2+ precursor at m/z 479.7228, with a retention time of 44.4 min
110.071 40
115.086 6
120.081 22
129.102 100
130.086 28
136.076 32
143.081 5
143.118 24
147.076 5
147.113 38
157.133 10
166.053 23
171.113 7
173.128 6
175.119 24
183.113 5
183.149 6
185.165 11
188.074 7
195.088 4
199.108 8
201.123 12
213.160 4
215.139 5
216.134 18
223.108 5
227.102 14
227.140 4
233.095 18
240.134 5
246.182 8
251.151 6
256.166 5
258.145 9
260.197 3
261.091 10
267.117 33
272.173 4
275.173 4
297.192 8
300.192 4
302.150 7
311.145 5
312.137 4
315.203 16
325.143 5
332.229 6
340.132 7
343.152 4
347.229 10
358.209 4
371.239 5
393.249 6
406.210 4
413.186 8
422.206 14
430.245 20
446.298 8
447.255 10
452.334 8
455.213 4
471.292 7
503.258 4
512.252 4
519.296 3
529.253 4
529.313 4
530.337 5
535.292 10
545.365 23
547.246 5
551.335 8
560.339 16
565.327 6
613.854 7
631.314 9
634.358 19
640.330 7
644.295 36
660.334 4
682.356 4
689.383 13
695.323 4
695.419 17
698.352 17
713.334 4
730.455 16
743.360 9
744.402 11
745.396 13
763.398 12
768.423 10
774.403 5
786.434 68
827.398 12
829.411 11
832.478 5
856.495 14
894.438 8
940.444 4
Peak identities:
  129.102 y1-H2O
  130.086 y1-NH3
  136.076 immonium Y
  147.113 y1
  233.095 a2
  258.145 y2-NH3
  261.091 b2
  275.173 y2
  358.209 y3-CH4SO
  422.206 y3
  471.292 y4-CH4SO
  535.292 y4
  634.358 y5-CH4SO
  698.352 y5
  763.398 y6-CH4SO
  827.398 y6
Possible peptides: {"MEYLM(+15.99)QK": "99%"}
Monoisotopic mass: 957.4300 Da
Precursor mass error: +1.1 ppm
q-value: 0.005
Order not shown by the fragments: none

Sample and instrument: Proteolytic enzyme: trypsin. Source instrument: Orbitrap Exploris 480.